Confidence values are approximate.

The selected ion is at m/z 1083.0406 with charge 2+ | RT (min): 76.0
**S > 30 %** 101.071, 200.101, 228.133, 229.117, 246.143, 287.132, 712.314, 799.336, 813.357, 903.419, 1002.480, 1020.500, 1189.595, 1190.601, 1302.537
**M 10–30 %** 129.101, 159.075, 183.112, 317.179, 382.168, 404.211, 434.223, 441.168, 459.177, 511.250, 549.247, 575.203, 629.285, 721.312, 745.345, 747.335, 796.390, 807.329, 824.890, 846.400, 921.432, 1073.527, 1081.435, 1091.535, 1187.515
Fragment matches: [(246.143, "y2"), (317.179, "y3"), (404.211, "y4"), (921.432, "b10"), (1020.500, "b11"), (1091.535, "b12"), (1190.601, "b13"), (228.133, "y2-H2O"), (229.117, "y2-NH3"), (846.400, "b9-H2O"), (903.419, "b10-H2O"), (1002.480, "b11-H2O"), (1073.527, "b12-H2O"), (287.132, "internal-SAQ"), (459.177, "internal-DQNT"), (101.071, "immonium Q")]
First choice: VSISTTM[Oxidation]GAGVAVDQNTLSAQV [90%]
Modifications: oxidation on M7
Elemental formula: C89H153N25O35S
Intensity explained: 49%
From protein: Large ribosomal subunit protein uL1 (rplA, Q9KV33)
Position in protein: 212-233
Species: Vibrio cholerae
Precursor neutral mass: 2164.067 Da

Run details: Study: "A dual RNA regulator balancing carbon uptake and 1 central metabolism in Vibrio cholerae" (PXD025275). The specimen is from Vibrio cholerae O1 biovar El Tor str. N16961. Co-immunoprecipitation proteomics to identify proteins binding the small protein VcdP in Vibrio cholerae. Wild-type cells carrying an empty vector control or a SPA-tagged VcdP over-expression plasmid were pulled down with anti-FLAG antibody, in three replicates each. Conditions of this sample: material: cell lysate immunoprecipitate; genotype: wild type with empty vector control; treatment: anti-FLAG pull-down; medium: LB; time: mid-log phase. Peptides were generated by digestion with trypsin. The spectra come from Q Exactive Plus, and fragmentation was by HCD.